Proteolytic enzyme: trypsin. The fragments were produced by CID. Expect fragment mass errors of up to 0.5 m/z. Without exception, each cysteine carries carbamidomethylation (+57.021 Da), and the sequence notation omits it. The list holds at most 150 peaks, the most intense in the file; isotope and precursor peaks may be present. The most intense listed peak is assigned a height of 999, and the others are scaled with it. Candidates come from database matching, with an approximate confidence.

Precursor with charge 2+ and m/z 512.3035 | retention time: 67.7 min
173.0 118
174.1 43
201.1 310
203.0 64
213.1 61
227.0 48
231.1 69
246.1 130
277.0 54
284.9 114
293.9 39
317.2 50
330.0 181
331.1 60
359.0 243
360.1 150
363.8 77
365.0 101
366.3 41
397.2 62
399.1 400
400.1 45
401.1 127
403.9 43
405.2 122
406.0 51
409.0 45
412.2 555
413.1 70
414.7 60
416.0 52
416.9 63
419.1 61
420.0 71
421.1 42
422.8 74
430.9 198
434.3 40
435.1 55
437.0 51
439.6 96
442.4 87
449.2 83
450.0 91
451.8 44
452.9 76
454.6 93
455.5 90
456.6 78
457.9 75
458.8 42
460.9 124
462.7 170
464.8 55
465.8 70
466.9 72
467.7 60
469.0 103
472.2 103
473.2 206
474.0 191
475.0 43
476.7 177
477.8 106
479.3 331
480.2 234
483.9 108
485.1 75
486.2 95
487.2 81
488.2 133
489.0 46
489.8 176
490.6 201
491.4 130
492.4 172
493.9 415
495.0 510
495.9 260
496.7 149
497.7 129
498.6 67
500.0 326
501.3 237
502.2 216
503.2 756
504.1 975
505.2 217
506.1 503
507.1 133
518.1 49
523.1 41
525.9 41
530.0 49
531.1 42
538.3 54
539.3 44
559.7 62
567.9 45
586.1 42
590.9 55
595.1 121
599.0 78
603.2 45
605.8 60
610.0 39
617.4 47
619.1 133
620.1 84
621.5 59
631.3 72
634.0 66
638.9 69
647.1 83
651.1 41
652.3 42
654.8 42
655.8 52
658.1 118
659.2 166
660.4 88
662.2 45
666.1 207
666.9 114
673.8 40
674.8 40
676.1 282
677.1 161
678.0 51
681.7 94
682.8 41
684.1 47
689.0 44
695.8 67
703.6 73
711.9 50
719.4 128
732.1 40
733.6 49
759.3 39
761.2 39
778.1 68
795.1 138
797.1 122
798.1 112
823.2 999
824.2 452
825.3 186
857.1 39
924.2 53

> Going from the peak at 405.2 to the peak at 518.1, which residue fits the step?
The observed gap, 112.9, agrees with the residue mass of leucine or isoleucine (L/I), 113.1.

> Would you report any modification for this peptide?
None.

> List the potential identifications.
VTFGLFLAR - firm, 99%

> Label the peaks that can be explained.
a2 (173.0); b2 (201.1); y2 (246.1); b3-18 (330.0); y3 (359.0); b4 (405.2); y7(2+) (412.2); y8(2+) (462.7); b5-18 (500.0); precursor-18(2+) (503.2); precursor-17(2+) (504.1); y4 (506.1); y4 M+1 (507.1); b5 (518.1); y5 (619.1); y6 (676.1); y6 M+1 (677.1); y7 (823.2); y7 M+1 (824.2)

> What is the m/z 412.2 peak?
m/z 412.2 represents y7(2+), namely the last 7 residues (FGLFLAR), charge 2+.

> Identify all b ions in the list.
b2, b4 and b5.

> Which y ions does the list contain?
y2, y3, y4, y5, y6, y7 and y8.

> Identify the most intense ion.
Ion y7 is the peak at m/z 823.2: the last 7 residues (FGLFLAR), charge 1+.